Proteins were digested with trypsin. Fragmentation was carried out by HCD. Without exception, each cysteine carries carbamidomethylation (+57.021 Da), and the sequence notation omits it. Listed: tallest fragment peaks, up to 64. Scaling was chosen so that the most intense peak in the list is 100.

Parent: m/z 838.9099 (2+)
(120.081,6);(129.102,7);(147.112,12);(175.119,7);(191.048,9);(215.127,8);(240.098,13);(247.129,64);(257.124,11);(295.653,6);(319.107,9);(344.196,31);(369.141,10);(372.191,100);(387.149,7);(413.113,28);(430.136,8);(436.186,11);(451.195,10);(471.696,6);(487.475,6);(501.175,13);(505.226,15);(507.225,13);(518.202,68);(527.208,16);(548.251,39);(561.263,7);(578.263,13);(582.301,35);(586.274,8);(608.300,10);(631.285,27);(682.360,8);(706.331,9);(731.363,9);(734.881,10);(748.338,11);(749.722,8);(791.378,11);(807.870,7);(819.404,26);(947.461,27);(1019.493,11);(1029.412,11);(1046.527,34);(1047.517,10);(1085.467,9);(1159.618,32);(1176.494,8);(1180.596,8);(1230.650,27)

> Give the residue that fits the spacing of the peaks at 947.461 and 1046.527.
Peak-to-peak difference 99.066; matches valine (V), residue mass 99.068.

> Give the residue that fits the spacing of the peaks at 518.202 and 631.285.
The gap equals 113.083 and corresponds to leucine or isoleucine (L/I), which has a residue mass of 113.084.

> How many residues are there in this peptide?
A total of 14 residues.

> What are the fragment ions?
147.11 y1; 436.19 y3; 507.23 y4; 578.26 y5; 819.40 y7; 947.46 y8; 1046.53 y9; 1159.62 y10; 1230.65 y11; 191.05 b1; 319.11 b2; 518.20 b4; 631.29 b5; 129.10 y1-H2O; 734.88 y13-H2O^2; 430.14 b3-NH3; 501.18 b4-NH3

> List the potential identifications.
(carb)-M(ox)QQALVQLQAACEK
P(correct): 99%

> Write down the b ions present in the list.
b1, b2, b4 and b5.

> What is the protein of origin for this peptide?
Angiomotin (AMOT, Q4VCS5), residues 606 to 619.

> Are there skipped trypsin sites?
None.

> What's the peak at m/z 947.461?
The peak at m/z 947.461 is y8: the last 8 residues (QLQAACEK), charge 1+.